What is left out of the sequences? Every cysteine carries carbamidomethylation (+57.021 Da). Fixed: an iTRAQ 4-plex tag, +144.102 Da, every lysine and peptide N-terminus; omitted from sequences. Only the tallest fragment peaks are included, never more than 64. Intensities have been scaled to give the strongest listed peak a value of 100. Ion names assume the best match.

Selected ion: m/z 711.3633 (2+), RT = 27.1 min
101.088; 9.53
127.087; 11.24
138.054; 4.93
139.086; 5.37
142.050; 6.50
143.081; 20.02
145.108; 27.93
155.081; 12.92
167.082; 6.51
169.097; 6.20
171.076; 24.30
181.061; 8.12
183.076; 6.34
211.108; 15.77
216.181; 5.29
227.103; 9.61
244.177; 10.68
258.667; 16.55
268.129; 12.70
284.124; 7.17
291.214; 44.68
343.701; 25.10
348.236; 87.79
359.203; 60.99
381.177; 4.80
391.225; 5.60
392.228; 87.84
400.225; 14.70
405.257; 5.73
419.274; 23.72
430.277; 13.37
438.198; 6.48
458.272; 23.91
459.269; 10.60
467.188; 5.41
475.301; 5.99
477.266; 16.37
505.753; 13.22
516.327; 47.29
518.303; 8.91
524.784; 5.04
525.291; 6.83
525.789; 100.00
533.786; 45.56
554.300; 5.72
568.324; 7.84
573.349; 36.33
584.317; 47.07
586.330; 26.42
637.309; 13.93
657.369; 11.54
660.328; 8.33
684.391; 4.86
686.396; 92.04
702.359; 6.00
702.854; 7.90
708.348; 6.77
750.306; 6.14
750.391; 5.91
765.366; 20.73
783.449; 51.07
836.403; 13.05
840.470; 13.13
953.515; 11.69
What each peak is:
291.214  y1
348.236  y2
637.309  y4
708.348  y5
765.366  y6
836.403  y7
244.177  b1
359.203  b2
458.272  b3
586.330  b4
657.369  b5
459.269  y3-H2O
568.324  b4-H2O
216.181  a1
430.277  a3
702.359  precursor-H2O²⁺
702.854  precursor-NH3²⁺
145.108  intact tag
Assignment: VDVQAGACEGK, 0.99
Formula: C53[13C]6H100N16[15N]2O20S | Theoretical neutral mass: 1420.7224 Da | Precursor mass error: -7.3 ppm | Matched intensity: 31% | Backbone bonds with an ion: 9 of 10 | Measured neutral mass: 1420.712 Da

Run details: Sampled organism(s): Homo sapiens. The sample: material: brain vessel tissue; groups in itraq mix: control and three intracranial aneurysm subgroups (pooled). enzyme=trypsin. Mass spectrometer LTQ Orbitrap, fragmentation HCD.